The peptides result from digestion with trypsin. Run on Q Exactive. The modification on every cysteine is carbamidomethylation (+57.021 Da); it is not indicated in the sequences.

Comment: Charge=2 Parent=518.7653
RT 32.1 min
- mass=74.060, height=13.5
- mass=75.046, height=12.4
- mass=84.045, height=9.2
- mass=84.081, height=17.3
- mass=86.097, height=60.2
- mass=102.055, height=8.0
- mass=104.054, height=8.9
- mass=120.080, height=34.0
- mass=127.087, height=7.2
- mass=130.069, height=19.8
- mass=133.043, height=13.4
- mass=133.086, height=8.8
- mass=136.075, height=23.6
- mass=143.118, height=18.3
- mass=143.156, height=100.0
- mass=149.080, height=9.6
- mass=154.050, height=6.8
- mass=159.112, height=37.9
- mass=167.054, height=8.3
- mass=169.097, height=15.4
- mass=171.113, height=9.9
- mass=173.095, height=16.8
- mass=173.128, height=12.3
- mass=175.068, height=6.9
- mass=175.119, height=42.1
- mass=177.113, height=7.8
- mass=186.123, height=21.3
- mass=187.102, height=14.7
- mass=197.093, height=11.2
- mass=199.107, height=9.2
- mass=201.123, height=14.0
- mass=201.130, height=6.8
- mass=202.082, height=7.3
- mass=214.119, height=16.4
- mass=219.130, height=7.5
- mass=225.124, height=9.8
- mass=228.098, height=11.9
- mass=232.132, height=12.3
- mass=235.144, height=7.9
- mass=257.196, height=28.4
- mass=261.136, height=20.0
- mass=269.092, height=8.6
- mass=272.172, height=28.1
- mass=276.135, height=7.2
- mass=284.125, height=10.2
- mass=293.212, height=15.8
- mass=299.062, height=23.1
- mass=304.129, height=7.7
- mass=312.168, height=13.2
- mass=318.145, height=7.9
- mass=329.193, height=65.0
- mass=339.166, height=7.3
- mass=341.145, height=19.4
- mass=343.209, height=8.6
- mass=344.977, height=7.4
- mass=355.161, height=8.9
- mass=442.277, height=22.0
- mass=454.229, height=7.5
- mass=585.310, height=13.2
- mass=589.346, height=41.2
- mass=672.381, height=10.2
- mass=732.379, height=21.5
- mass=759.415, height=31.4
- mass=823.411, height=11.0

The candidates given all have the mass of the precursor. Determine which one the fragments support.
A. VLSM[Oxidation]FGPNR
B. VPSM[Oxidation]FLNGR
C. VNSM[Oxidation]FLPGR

Candidate C: VNSM[Oxidation]FLPGR. The matched b and y ions number 1 for A, 1 for B and 6 for C.

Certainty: 99%
Fragment assignments: 86.097 imm. L/I, 104.054 imm. M, 120.080 imm. F, 175.119 y1, 186.123 a2, 197.093 b2-NH3, 214.119 b2, 284.125 b3-NH3, 312.168 y3-NH3, 329.193 y3, 442.277 y4, 589.346 y5, 672.381 y6-CH4SO, 759.415 y7-CH4SO, 823.411 y7